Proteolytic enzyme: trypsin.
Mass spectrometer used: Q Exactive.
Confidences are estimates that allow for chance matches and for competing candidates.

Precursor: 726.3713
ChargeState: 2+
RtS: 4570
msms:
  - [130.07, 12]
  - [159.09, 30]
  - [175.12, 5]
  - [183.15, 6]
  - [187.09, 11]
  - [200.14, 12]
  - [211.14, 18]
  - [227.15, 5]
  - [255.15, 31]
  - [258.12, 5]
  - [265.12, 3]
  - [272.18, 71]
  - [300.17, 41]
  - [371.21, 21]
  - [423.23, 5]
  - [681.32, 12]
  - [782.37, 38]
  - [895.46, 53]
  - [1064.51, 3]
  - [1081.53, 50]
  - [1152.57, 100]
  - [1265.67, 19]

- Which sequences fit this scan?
  WLAWLTEEFTR (99%)

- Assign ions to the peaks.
  159.09 W immonium; 175.12 y1; 258.12 internal AW; 272.18 a2; 300.17 b2; 371.21 b3; 423.23 y3; 681.32 y5; 782.37 y6; 895.46 y7; 1064.51 y8-NH3; 1081.53 y8; 1152.57 y9; 1265.67 y10

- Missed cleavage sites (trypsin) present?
  Missed sites: 0.

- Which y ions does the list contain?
  y1, y3, y5, y6, y7, y8, y9 and y10.